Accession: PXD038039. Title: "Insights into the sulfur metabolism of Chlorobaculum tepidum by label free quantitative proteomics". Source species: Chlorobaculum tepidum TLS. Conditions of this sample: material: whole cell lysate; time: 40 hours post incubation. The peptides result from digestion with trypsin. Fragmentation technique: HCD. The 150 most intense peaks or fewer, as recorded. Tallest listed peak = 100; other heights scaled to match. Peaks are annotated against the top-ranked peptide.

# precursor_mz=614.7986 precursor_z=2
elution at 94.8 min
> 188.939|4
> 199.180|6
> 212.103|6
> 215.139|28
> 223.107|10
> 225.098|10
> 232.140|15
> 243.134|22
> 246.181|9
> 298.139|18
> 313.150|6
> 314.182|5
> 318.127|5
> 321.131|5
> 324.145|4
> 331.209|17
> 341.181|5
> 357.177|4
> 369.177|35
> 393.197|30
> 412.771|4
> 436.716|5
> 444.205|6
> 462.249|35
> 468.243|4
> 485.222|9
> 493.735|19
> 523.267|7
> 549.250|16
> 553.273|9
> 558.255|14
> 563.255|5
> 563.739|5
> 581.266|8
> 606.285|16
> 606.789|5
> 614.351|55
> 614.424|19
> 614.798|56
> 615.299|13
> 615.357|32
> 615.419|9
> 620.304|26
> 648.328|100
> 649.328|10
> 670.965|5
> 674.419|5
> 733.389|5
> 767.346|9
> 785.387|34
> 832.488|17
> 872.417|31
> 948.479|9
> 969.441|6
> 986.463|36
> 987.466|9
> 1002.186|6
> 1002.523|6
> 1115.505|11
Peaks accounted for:
- y2, 232.140
- y3, 331.209
- y4, 462.249
- y5, 648.328
- y6, 785.387
- y6 2+, 393.197
- y7, 872.417
- y7 2+, 436.716
- y8, 986.463
- y8 2+, 493.735
- y9, 1115.505
- y9 2+, 558.255
- b2, 243.134
- b3, 357.177
- b4, 444.205
- b5, 581.266
- b6, 767.346
- y3-NH3, 314.182
- y8-NH3, 969.441
- y8-NH3 2+, 485.222
- y9-H2O 2+, 549.250
- b5-H2O, 563.255
- a2, 215.139
- a5, 553.273
- p-NH3 2+, 606.285
- p 2+, 614.798
- internal-SH, 225.098
- internal-WM, 318.127
- internal-HW, 324.145
- p-NH3 2+ isotope, 606.789
- p 2+ isotope, 615.299
- y5 isotope, 649.328
- y8 isotope, 987.466
Candidate: LENSHWMVGR
Confidence in the match: 99%
Modifications: none
Calculated monoisotopic mass: 1227.5819 Da
Precursor mass error: +0.6 ppm
Protein match: Uncharacterized protein (CT1804, Q8KBI3)
Location: 129-138
Precursor neutral mass: 1227.583 Da
Termini: one end was not made by the enzyme